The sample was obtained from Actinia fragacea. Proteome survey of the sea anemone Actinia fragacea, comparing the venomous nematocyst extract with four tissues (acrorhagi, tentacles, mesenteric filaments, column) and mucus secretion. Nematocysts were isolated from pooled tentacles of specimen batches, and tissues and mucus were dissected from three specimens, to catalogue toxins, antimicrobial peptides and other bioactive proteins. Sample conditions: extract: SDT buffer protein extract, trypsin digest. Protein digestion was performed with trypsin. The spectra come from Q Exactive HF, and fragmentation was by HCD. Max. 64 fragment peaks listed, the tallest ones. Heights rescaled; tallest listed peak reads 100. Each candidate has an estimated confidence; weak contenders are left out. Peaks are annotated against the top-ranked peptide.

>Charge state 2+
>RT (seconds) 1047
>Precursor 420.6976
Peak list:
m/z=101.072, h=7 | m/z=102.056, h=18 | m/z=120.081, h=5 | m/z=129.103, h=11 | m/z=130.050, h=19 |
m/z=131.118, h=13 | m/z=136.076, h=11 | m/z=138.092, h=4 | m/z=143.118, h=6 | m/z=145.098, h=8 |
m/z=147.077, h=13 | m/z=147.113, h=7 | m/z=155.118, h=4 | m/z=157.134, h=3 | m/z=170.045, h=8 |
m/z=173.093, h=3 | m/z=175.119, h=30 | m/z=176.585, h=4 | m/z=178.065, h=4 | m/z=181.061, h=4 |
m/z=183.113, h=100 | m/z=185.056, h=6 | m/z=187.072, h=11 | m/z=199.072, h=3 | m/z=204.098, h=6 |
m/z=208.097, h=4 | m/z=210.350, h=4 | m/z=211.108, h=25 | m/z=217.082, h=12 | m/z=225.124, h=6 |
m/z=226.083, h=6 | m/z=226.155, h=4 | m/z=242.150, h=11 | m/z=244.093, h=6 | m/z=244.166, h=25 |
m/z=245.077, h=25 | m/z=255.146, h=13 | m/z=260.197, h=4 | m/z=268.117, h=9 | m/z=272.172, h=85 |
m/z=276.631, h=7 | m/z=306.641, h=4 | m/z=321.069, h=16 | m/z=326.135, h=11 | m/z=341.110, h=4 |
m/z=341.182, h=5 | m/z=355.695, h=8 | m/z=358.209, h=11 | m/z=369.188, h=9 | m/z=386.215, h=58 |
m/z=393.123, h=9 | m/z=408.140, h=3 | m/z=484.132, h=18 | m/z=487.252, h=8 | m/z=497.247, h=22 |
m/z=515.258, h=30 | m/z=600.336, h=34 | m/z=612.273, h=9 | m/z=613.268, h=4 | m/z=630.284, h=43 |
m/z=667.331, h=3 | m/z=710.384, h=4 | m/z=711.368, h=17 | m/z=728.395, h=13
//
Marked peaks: 175.119 [y1], 272.172 [y2], 386.215 [y3], 515.258 [y4], 630.284 [y5], 211.108 [b2], 326.135 [b3], 255.146 [y2-NH3], 369.188 [y3-NH3], 497.247 [y4-H2O], 612.273 [y5-H2O], 306.641 [y5-H2O++], 183.113 [a2], 217.082 [DE-CO internal], 226.083 [EN-H2O internal], 244.093 [EN internal], 245.077 [DE internal], 101.072 [imm. Q], 102.056 [imm. E]
Best match: [Gln->pyro-Glu]-QVDENPR
Certainty: confident, 99%
Modified residues: cyclisation to pyroglutamate on the N-terminus
Molecular formula: C34H53N11O14
Calculated monoisotopic mass: 839.3773 Da
Precursor mass error: +3.9 ppm
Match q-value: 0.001
Observed mass: 839.381 Da